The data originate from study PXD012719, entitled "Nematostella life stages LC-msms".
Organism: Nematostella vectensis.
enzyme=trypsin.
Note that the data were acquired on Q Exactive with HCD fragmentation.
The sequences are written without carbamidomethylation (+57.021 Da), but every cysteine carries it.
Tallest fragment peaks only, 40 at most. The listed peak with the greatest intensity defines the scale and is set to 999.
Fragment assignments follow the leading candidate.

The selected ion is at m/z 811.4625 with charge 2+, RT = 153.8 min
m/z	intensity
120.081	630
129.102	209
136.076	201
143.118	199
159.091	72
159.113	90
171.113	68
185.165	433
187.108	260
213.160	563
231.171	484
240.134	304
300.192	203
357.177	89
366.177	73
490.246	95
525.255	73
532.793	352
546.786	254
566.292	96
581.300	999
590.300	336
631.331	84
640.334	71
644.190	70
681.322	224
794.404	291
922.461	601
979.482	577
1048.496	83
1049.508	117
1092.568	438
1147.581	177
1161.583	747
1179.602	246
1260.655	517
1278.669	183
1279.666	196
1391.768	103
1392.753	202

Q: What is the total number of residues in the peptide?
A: A total of 15 residues.

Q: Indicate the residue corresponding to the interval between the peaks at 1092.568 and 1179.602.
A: The step is 87.034; serine (S) has residue mass 87.032 and matches it.

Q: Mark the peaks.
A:
231.171,y2 +VL
566.292,b5
681.322,b6 +D
794.404,b7 +L
922.461,b8 +Q
979.482,b9 +G
490.246,b9^2
1092.568,b10 +I
546.786,b10^2
1179.602,b11 +S
590.300,b11^2
1278.669,b12 +V
1391.768,b13 +I
213.160,y2-18
1161.583,b11-18
581.300,b11-18^2
1260.655,b12-18
631.331,b12-17^2
143.118,internal GI-28
159.113,internal SV-28
171.113,internal GI
187.108,internal SV
300.192,internal ISV
357.177,internal DLQ
366.177,internal LHD
1279.666,b12 M+1

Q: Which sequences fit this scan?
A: SDLLHDLQGISVIVL (0.99)